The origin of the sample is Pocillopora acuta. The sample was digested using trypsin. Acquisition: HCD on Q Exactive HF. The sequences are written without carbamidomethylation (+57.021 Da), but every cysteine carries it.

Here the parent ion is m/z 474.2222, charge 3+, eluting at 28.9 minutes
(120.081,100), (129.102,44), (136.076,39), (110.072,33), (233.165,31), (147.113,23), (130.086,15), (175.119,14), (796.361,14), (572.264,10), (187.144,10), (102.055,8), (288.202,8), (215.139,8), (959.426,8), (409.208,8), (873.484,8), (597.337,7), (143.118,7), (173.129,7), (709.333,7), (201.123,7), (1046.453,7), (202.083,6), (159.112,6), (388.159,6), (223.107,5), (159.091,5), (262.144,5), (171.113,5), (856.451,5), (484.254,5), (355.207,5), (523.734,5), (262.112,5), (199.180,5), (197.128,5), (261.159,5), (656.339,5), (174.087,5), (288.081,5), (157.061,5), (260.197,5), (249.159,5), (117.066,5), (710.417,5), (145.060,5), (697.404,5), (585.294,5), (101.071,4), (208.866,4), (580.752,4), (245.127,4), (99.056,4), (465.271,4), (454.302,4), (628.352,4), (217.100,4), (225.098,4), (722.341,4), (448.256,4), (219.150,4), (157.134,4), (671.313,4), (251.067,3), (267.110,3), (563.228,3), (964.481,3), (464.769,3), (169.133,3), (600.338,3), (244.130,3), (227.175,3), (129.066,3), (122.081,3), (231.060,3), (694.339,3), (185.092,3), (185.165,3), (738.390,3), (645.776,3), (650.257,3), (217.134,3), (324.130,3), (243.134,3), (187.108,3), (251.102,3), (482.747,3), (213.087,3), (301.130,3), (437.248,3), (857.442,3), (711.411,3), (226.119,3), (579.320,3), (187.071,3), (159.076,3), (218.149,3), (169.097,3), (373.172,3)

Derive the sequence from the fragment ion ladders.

The precursor has m/z 474.2222 and charge 3+, which gives a neutral mass of 1419.645 Da.

y ladder (C-terminus first), start = water + proton (19.018):
y1 147.113: +128.095 = K
y2 262.144: +115.031 = D
y3 409.208: +147.064 = F
y4 572.264: +163.056 = Y
y5 709.333: +137.069 = H
y6 796.361: +87.028 = S
y7 959.426: +163.065 = Y
y8 1046.453: +87.027 = S
Difference between MH+ and the last y ion: 374.20 = residues left unassigned

So far the sequence reads {374.20}SYSHYFDK, with masses in place of the unread parts.

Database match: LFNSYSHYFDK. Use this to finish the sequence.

374.20 Da is LFN, whose residues add up to 374.195.
Total: 1419.646 Da calculated, 1419.645 Da from the precursor.

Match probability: 0.99
Fragment annotation: 110.072 (H immonium), 120.081 (F immonium), 129.102 (y1-H2O), 130.086 (y1-NH3), 136.076 (Y immonium), 147.113 (y1), 174.087 (internal NS-CO), 202.083 (internal NS), 223.107 (internal SY-CO), 225.098 (internal SH), 233.165 (a2), 244.130 (y2-H2O), 251.102 (internal SY), 261.159 (b2), 262.144 (y2), 301.130 (internal HY), 388.159 (internal YSH), 409.208 (y3), 523.734 (y8++), 563.228 (internal HYFD), 572.264 (y4), 580.752 (y9++), 645.776 (y10-NH3++), 709.333 (y5), 796.361 (y6), 959.426 (y7), 1046.453 (y8)